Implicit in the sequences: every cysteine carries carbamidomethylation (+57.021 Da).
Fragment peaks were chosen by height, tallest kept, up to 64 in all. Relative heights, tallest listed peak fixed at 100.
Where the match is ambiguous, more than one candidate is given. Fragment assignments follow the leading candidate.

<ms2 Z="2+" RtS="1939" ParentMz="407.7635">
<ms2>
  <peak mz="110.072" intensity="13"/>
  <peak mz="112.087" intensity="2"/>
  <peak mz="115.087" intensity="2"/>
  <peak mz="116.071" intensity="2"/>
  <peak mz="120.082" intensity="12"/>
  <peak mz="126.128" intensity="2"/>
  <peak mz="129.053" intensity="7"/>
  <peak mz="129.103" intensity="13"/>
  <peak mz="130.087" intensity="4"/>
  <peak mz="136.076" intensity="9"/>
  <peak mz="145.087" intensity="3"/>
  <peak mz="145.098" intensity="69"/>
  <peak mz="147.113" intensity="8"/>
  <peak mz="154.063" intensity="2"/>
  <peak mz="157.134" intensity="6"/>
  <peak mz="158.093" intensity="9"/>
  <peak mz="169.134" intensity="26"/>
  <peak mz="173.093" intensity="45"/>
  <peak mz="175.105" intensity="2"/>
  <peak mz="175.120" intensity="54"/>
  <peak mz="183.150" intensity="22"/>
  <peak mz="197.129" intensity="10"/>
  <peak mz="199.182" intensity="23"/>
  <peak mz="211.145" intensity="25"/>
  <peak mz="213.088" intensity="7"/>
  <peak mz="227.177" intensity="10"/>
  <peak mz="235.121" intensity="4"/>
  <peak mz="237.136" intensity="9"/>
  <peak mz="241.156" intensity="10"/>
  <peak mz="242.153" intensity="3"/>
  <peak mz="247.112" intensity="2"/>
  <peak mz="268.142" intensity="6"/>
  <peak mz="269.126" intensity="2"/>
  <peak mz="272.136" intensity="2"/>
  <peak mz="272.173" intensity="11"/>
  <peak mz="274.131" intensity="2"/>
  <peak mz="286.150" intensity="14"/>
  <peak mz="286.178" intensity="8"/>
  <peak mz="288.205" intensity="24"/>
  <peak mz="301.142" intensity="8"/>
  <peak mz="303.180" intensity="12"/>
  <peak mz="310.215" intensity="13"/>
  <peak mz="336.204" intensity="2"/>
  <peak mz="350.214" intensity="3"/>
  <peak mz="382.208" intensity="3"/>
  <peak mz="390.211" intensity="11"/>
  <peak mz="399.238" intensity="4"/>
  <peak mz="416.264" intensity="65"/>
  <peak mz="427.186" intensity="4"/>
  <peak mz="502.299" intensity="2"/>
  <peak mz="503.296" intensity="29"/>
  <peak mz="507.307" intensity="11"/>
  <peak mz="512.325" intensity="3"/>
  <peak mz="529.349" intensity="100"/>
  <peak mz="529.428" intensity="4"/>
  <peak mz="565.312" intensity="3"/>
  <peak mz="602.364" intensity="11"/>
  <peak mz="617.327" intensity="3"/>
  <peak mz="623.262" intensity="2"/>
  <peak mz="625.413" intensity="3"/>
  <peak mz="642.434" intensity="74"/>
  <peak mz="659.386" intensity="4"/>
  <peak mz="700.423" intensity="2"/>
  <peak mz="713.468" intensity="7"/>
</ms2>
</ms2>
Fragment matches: y1 = 175.120; y2 = 303.180; y3 = 416.264; y4 = 529.349; y5 = 642.434; y6 = 713.468; b2 = 173.093; b3 = 286.178; y1-NH3 = 158.093; y2-NH3 = 286.150; y3-NH3 = 399.238; y4-NH3 = 512.325; y5-NH3 = 625.413; a2 = 145.098; internal IL-CO = 199.182; internal IL = 227.177; internal IQ = 242.153; immonium R-NH3 = 112.087
Call: TAILIQR (highly likely)
Mods: none; Chemical formula: C36H67N11O10; Theoretical neutral mass: 813.5072 Da; Order not shown by the fragments: none

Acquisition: The analysed material came from Homo sapiens. Protease for the digest: trypsin. Fragmentation was done with HCD.